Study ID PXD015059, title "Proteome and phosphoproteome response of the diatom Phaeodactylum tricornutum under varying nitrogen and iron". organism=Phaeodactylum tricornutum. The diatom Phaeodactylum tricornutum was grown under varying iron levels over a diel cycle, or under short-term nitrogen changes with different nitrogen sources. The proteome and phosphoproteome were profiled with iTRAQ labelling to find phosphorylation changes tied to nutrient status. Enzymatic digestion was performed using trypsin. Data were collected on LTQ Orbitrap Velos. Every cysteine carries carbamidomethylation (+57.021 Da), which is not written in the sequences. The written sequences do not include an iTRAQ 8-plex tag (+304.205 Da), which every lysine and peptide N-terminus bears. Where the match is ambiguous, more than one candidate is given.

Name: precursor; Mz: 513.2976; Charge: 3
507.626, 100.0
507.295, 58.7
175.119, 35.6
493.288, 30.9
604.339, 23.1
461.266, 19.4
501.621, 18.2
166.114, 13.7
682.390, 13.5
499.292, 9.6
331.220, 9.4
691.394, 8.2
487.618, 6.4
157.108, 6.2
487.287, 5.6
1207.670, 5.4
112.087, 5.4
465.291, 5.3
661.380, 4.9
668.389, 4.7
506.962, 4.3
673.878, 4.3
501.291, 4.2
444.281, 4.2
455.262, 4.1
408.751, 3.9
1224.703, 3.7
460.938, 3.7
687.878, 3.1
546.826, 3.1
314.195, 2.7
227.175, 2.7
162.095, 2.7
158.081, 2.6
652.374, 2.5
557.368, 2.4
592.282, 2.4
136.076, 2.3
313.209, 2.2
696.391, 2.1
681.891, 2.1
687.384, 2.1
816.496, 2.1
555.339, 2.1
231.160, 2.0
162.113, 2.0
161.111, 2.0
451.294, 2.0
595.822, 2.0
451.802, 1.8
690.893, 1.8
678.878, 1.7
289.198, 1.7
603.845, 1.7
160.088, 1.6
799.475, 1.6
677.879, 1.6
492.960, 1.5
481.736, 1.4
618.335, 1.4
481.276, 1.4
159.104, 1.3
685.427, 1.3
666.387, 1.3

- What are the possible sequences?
  RLQNLYDRR
Estimated probability: 99%

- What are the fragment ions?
  507.626 is precursor-NH3+++, 507.295 is precursor-H2O+++, 175.119 is y1+, 604.339 is b7++, 166.114 is y2++, 682.390 is b8++, 331.220 is y2+, 157.108 is y1-H2O+, 1207.670 is b7+, 112.087 is imm(R-NH3), 465.291 is b5++, 673.878 is b8-NH3++, 408.751 is b4++, 546.826 is b6++, 314.195 is y2-NH3+, 557.368 is b2-NH3+, 592.282 is y4-NH3+, 136.076 is imm(Y), 313.209 is y2-H2O+, 816.496 is b4+, 231.160 is b1++, 595.822 is b7-NH3++, 799.475 is b4-NH3+, 685.427 is b3-NH3+

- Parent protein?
  40S ribosomal protein S6 (PHATR_18559, B5Y4X4), residues 23 to 31.

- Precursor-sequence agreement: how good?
  The computed m/z is 513.3003; the error is therefore -5.3 ppm.

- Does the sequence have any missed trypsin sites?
  2, after R1 and R8.

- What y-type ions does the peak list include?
  y1 and y2.